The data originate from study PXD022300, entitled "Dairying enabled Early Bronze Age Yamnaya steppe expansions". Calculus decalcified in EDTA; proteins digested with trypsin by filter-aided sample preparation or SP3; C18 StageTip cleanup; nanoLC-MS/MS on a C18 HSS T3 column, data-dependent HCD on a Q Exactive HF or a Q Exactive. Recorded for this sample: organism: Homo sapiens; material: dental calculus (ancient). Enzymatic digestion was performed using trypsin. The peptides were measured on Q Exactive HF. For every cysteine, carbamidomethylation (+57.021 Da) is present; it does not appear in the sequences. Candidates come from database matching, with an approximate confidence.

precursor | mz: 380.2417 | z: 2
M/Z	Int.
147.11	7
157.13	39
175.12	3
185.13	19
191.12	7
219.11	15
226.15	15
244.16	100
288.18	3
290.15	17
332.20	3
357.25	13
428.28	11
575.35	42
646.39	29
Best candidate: LAFALPK
Confidence in the match: 99%
Modifications: none
Chemical formula: C38H62N8O8
Precursor mass error: -0.3 ppm
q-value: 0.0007
Neutral mass: 758.469 Da
Fragment annotation: 147.11: y(1), 244.16: y(2), 357.25: y(3), 428.28: y(4), 575.35: y(5), 288.18: y(5)++, 646.39: y(6), 185.13: b(2), 332.20: b(3), 226.15: y(2)-H2O, 157.13: a(2), 191.12: internal-AF-CO, 219.11: internal-AF, 290.15: internal-AFA